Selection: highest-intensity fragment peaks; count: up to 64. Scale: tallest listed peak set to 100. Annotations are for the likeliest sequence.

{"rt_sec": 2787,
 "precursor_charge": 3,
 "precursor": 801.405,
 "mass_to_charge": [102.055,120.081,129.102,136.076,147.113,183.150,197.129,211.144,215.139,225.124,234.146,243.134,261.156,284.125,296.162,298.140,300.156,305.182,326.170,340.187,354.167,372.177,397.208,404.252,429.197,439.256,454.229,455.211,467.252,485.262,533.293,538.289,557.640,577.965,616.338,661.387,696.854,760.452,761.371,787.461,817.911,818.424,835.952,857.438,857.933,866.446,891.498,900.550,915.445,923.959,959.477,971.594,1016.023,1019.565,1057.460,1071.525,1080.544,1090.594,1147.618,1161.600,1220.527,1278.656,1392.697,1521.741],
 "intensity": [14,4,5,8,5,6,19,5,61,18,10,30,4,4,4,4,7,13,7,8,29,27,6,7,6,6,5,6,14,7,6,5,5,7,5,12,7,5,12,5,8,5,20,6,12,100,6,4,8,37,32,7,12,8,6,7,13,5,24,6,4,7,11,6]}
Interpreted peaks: {"a1": 102.055, "y1-H2O": 129.102, "y1": 147.113, "internal PL-CO": 183.150, "internal PL": 211.144, "a2": 215.139, "b2-H2O": 225.124, "y2": 234.146, "b2": 243.134, "internal ADP": 284.125, "internal LAD": 300.156, "y3": 305.182, "internal DPL": 326.170, "internal PLE": 340.187, "b3-H2O": 354.167, "b3": 372.177, "internal LADP": 397.208, "y4": 404.252, "internal ELAD": 429.197, "internal PLEN": 454.229, "internal DPLE": 455.211, "b4-H2O": 467.252, "b4": 485.262, "y5": 533.293, "b5-H2O": 538.289, "y6": 661.387, "y13²⁺": 696.854, "y7": 760.452, "y14²⁺": 761.371, "y15²⁺": 817.911, "y16-H2O²⁺": 857.438, "y16-NH3²⁺": 857.933, "y16²⁺": 866.446, "y8": 891.498, "y17-NH3²⁺": 915.445, "y17²⁺": 923.959, "y18²⁺": 959.477, "y19²⁺": 1016.023, "y9": 1019.565, "y20-H2O²⁺": 1071.525, "y20²⁺": 1080.544, "y10": 1090.594, "y11": 1147.618, "y12": 1278.656, "y13": 1392.697, "y14": 1521.741}
Match: EIELADPLENMGAQMVKEVASK
ID confidence: secure, 99%
Matched intensity: 84%
Taxon: Cellulophaga lytica

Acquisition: The study covers Cellulophaga lytica and Pseudosulfitobacter pseudonitzschiae. Sample details: material: cells from agar colonies; medium: RMAR agar (1.2% agar). The digestion used trypsin. Which instrument and fragmentation? Orbitrap Exploris 480 and HCD.